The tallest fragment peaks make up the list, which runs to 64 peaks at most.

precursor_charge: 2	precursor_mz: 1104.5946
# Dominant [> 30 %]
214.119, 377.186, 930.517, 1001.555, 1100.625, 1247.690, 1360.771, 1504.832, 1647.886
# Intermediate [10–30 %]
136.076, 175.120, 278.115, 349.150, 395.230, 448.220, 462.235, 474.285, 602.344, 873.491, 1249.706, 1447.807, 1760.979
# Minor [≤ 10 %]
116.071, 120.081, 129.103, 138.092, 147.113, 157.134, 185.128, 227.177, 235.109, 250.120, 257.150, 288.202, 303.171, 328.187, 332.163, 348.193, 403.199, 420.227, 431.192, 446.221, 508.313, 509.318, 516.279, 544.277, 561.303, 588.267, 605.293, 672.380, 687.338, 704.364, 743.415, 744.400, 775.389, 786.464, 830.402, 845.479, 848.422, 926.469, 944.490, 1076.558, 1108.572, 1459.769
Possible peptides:
  VNYALE(+14.02)GSIFVAGSAIQWLR (confidence 0.90)
Mods: methylation on E6
Formula: C103H158N26O28
Precursor error: +0.3 ppm
Matched intensity: 87%
Protein: Glycerol kinase (glpK, P18157)
Location: 297-316
Observed mass: 2207.175 Da
Peak identities: 1247.690 [y11], 1001.555 [y9], 1647.886 [y15], 930.517 [y8], 1504.832 [y14], 1100.625 [y10], 214.119 [b2], 377.186 [b3], 1360.771 [y12], 349.150 [int NYA], 1447.807 [y13], 175.120 [y1], 448.220 [b4], 1760.979 [y16], 462.235 [int NYAL], 602.344 [y4], 278.115 [int NY], 136.076 [Imm-Y], 474.285 [y3], 873.491 [y7], 830.402 [b8-H2O], 672.380 [y12-NH3++], 348.193 [int YAL], 704.364 [b6], 561.303 [b5], 288.202 [y2], 235.109 [int YA], 431.192 [b4-NH3], 120.081 [Imm-F], 185.128 [int AL], 157.134 [int AL-CO], 544.277 [b5-NH3], 848.422 [b8], 250.120 [int NY-CO], 786.464 [y6], 687.338 [b6-NH3], 328.187 [int ALE(+14.02)], 744.400 [y14-NH3++], 257.150 [int LE(+14.02)], 420.227 [a4], 1108.572 [b10]

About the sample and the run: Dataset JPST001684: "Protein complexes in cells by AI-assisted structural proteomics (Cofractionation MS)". Origin (species): Bacillus subtilis subsp. subtilis str. 168. Conditions of this sample: strain: 168. The proteins underwent trypsin digestion. Mass spectrometer: Q Exactive.